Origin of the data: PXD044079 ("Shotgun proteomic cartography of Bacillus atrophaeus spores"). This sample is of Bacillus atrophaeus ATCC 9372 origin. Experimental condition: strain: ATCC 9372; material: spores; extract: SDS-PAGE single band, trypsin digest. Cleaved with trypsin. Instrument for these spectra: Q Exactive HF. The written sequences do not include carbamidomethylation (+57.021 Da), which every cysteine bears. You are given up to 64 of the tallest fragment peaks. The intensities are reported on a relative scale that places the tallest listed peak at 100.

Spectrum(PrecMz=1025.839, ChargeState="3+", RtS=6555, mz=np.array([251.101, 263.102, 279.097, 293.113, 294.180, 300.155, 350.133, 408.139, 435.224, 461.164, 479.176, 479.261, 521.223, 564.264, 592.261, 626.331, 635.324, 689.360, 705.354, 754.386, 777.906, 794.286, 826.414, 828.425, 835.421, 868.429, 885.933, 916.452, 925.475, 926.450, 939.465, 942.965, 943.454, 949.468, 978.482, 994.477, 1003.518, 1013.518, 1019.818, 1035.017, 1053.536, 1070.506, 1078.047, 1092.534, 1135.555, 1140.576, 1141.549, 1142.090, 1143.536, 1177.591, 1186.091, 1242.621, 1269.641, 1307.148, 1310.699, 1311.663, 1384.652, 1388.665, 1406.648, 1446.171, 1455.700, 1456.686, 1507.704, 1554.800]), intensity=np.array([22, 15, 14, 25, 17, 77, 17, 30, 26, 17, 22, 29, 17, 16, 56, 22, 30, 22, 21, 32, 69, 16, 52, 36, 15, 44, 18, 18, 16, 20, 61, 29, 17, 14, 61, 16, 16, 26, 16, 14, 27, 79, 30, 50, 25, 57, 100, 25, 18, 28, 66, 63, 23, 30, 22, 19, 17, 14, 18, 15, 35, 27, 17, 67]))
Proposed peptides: {"LADYEITDEKLDTIADKAMANGAFGQFK": "very high, 99%"}
PTMs: none; Theoretical neutral mass: 3074.4907 Da; Explained intensity: 64%; Backbone bonds with an ion: 22 of 27; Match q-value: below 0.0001; Source protein: YugJ (BATR1942_13530, A0ABN3ZCA4)
Peak identities:
int. DY-CO	251.101
int. DY	279.097
int. YE	293.113
y2	294.180
b3	300.155
int. ADY	350.133
int. DYE	408.139
int. ADYE	479.176
y4	479.261
int. DYEI	521.223
a5	564.264
b5	592.261
y5	626.331
y12++	635.324
b6	705.354
y7	754.386
y16-H2O++	826.414
y16++	835.421
y8	868.429
y9	939.465
y18++	949.468
b18-H2O++	994.477
b18++	1003.518
y19++	1013.518
p-H2O+++	1019.818
y10	1070.506
y20++	1078.047
y21++	1135.555
y11	1141.549
y22++	1186.091
y23++	1242.621
y12	1269.641
y24++	1307.148
y13	1384.652
y25++	1388.665
b12	1406.648
y26++	1446.171
y14	1455.700
b27-NH3++	1456.686
b13	1507.704